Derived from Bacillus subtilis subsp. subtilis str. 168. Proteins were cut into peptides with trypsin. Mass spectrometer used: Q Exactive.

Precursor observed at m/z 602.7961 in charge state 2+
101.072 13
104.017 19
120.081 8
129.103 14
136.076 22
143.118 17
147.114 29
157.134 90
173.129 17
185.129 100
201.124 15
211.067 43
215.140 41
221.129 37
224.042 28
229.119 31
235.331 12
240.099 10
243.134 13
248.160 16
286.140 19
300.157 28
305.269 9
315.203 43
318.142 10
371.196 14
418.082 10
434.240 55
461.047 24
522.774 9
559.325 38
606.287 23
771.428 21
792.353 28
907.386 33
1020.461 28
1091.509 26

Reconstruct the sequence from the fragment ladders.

With a charge of 2+, the precursor at m/z 602.7961 amounts to 1203.578 Da as a neutral molecule.

Reading from the C-terminal end, the y series starts at water plus a proton (19.018):
y1 147.114: +128.096 = K
y2 248.160: +101.046 = T
y3 434.240: +186.080 = W
y5 606.287: +172.047 = a gap (could be D + G, in either order)
y(n) 792.353: +186.066 = a gap (could be W, or A + D, or E + G, in either order)
y(n) 907.386: +115.033 = D
y(n) 1020.461: +113.075 = L/I
y(n) 1091.509: +71.048 = A
From the final y ion to the full peptide (MH+): 113.08 = L/I

Reading, N- to C-terminus: LALD[gap 186.066][gap 172.047]WTK (unresolved stretches are given as masses). Any L could be I.

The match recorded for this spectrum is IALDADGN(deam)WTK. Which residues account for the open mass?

186.066 = AD (calculated 186.064)
172.047 = GN(deam) (calculated 172.048)
Whole peptide: calculated 1203.577 Da, measured 1203.578.

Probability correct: 0.98
Peak identities: 147.114 = y_1; 248.160 = y_2; 434.240 = y_3; 606.287 = y_5; 792.353 = y_7; 907.386 = y_8; 1020.461 = y_9; 1091.509 = y_10; 185.129 = b_2; 129.103 = y_1-H2O; 157.134 = a_2; 201.124 = internal LD-CO; 229.119 = internal LD; 300.157 = internal ALD; 371.196 = internal ALDA